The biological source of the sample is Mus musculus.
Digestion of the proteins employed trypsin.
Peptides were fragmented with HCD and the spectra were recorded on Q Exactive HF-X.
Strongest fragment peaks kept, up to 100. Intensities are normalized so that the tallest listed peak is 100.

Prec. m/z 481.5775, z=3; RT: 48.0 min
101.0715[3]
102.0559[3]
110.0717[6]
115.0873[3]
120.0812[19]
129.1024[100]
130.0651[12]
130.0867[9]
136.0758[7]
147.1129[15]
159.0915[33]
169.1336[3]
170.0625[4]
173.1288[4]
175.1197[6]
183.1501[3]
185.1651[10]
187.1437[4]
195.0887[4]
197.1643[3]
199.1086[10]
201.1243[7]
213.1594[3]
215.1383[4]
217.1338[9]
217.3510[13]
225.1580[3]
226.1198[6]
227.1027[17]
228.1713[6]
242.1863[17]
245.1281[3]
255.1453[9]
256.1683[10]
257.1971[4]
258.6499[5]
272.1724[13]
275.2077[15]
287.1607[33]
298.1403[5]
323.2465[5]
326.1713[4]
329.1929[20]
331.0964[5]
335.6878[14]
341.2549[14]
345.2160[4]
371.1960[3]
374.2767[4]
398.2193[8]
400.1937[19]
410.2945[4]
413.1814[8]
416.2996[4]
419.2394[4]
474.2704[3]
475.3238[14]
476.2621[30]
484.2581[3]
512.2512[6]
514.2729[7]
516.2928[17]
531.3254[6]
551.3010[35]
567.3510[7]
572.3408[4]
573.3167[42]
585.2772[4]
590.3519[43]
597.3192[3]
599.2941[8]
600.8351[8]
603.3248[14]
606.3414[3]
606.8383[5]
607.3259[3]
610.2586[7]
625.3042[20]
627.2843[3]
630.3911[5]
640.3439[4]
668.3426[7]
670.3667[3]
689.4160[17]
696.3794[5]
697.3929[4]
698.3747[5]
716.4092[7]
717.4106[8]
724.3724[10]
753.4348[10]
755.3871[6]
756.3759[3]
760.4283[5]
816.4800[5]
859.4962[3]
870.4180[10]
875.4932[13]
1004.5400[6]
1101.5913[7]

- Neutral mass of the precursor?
  Computed: 1441.711 Da. Method: (m/z − 1.00728) × 3.

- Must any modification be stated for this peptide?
  None.

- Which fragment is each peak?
  y1 +R at 175.1197, y2 +P at 272.1724, y3 +G at 329.1929, y4 +F at 476.2621, y5 +P at 573.3167, y5²⁺ at 287.1607, b3 +IFH at 398.2193, b6 +GSG at 599.2941, b8 +VG at 755.3871, b9 +D at 870.4180, y2-NH3 at 255.1453, imm. H at 110.0717, imm. F at 120.0812

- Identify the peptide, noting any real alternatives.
  IFHGSGVGDPFGPR - secure, 99%
Probable co-eluting peptide: RQDPQVLSPFPR, charge 3, m/z 480.60; its peaks: b3 at 400.1937, y3 at 419.2394, y4 at 516.2928, y5 at 603.3248, b5 at 625.3042, y6 at 716.4092, b6 at 724.3724